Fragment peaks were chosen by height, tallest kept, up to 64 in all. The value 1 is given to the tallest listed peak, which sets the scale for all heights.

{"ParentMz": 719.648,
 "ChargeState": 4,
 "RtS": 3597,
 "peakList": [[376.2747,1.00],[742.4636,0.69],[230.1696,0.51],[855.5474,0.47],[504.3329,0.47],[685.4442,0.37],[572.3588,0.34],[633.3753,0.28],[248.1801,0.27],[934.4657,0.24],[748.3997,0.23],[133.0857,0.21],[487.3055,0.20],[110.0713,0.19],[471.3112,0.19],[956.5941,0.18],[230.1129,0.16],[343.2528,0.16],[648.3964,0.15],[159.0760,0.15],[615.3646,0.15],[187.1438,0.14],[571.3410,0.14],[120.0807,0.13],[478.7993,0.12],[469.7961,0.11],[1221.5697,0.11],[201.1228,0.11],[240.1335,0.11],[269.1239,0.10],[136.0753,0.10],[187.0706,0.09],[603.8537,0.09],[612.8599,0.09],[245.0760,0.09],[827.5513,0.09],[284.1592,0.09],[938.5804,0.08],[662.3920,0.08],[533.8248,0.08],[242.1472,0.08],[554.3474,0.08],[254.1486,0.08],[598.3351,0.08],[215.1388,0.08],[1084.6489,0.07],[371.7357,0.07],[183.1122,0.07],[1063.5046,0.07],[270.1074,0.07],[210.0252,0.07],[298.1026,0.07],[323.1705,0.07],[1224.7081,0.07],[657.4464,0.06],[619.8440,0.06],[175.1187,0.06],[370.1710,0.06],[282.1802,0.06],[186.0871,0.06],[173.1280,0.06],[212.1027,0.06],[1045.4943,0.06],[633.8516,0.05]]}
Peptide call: [TMT6plex]-LQTLGLTQGTVVTISAEGEDEQK[TMT6plex]
Chance of being right: 99%
Also possible: n/a
Mods: a TMT 6/10/11-plex tag on the N-terminus and a TMT 6/10/11-plex tag on K23
Calculated monoisotopic mass: 2874.5592 Da
Explained intensity: 71%
Backbone bonds with an ion: 15 of 22
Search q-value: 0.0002
Residues the ladder does not order: G9-I14, S15-A16, G18-E19
Peak assignments:
int GT	159.0760
int TV-CO	173.1280
int TV-H2O	183.1122
int QG	186.0871
int EG	187.0706
int TL-CO	187.1438
int TV	201.1228
int QT-H2O	212.1027
int TL	215.1388
int QT	230.1129
cleaved tag	230.1696
int ED	245.0760
b1	343.2528
y1	376.2747
b2	471.3112
y2-NH3	487.3055
y2	504.3329
b3-H2O	554.3474
b3	572.3588
y3-H2O	615.3646
y3	633.3753
a4	657.4464
b4	685.4442
b5	742.4636
y4	748.3997
a6	827.5513
b6	855.5474
y6	934.4657
b7-H2O	938.5804
b7	956.5941
y7-H2O	1045.4943
y7	1063.5046
b8	1084.6489
y9	1221.5697
b10-H2O	1224.7081

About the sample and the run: The protease here was trypsin.